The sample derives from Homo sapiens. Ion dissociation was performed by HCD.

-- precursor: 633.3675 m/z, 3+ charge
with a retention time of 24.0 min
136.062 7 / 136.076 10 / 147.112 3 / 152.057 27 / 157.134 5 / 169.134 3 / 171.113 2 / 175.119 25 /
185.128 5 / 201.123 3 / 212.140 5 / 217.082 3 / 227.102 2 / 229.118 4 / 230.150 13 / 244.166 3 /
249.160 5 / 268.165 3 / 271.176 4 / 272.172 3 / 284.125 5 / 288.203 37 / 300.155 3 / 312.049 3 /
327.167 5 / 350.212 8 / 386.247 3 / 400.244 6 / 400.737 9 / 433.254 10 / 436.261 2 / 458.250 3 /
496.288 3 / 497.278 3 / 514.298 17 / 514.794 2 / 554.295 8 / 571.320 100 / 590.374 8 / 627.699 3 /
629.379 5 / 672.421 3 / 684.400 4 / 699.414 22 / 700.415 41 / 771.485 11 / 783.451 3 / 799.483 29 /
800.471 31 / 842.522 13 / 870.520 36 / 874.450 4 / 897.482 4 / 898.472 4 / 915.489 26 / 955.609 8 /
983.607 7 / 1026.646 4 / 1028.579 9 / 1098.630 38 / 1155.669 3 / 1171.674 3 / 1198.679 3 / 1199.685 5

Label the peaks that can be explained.
- 136.08: immonium Y
- 157.13: int(AL-CO)
- 171.11: int(VA)
- 175.12: y1
- 185.13: int(AL)
- 201.12: int(LD-CO)
- 212.14: int(TK-H2O)
- 217.08: int(DT)
- 227.10: int(PE)
- 229.12: int(LD)
- 230.15: int(TK)
- 249.16: a2
- 268.17: int(PVA)
- 271.18: y2-NH3
- 284.13: int(GPE)
- 288.20: y2
- 300.16: int(ALD)
- 350.21: y6++
- 400.24: b7++
- 400.74: y7++
- 433.25: b3
- 458.25: y8++
- 496.29: y4-H2O
- 497.28: y4-NH3
- 514.30: y4
- 514.79: y9++
- 554.30: y5-NH3
- 571.32: y5
- 627.70: prec-NH3+++
- 629.38: b5
- 672.42: a6
- 699.41: y6
- 700.42: b6
- 771.49: a7
- 799.48: b7
- 800.47: y7
- 842.52: a8
- 870.52: b8
- 897.48: y8-H2O
- 898.47: y8-NH3
- 915.49: y8
- 955.61: a9
- 983.61: b9
- 1028.58: y9
- 1098.63: b10
- 1198.68: y11
- 1199.69: b11

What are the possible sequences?
LYRPVAVALDTKGPEIR (confidence 0.99)

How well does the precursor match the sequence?
Against the calculated m/z of 633.3668, the error is +1.1 ppm.